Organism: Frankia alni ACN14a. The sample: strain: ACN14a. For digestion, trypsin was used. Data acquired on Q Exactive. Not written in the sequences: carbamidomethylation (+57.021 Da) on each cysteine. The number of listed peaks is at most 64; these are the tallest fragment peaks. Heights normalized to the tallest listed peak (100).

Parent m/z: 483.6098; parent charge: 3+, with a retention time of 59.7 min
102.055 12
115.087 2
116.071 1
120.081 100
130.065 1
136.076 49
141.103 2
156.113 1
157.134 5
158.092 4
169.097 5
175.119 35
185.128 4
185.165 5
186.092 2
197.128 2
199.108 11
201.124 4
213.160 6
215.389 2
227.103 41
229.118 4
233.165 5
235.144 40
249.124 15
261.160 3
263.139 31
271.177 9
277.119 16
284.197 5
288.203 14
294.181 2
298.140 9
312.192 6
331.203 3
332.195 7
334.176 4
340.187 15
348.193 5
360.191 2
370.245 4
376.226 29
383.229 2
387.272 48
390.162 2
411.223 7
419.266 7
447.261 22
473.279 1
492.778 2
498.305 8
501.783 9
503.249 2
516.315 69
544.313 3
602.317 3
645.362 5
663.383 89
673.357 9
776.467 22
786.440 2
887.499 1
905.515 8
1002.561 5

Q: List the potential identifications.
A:
1) YVLAPEIFEVLR, very strong, 99%

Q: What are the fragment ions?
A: 102.055 Imm-E, 120.081 Imm-F, 136.076 Imm-Y, 141.103 internal AP-CO, 157.134 internal LA-CO, 158.092 y1-NH3, 169.097 internal AP, 175.119 y1, 185.128 internal LA, 185.165 internal VL-CO, 199.108 internal PE-CO, 201.124 internal EV-CO, 213.160 internal VL, 227.103 internal PE, 229.118 internal EV, 233.165 internal IF-CO, 235.144 a2, 249.124 internal FE-CO, 261.160 internal IF, 263.139 b2, 271.177 y2-NH3, 277.119 internal FE, 284.197 internal VLA, 288.203 y2, 298.140 internal APE, 332.195 y5²⁺, 340.187 internal PEI, 370.245 y3-NH3, 376.226 b3, 387.272 y3, 411.223 internal LAPE, 419.266 a4, 447.261 b4, 492.778 y8-H2O²⁺, 498.305 y4-H2O, 501.783 y8²⁺, 516.315 y4, 544.313 b5, 645.362 a6, 663.383 y5, 673.357 b6, 776.467 y6, 786.440 b7, 887.499 y7-H2O, 905.515 y7, 1002.561 y8

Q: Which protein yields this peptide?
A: UTP--glucose-1-phosphate uridylyltransferase (galU, Q0RC10), residues 212 to 223.

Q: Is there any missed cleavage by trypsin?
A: No.

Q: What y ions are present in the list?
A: y1, y2, y3, y4, y5, y6, y7 and y8.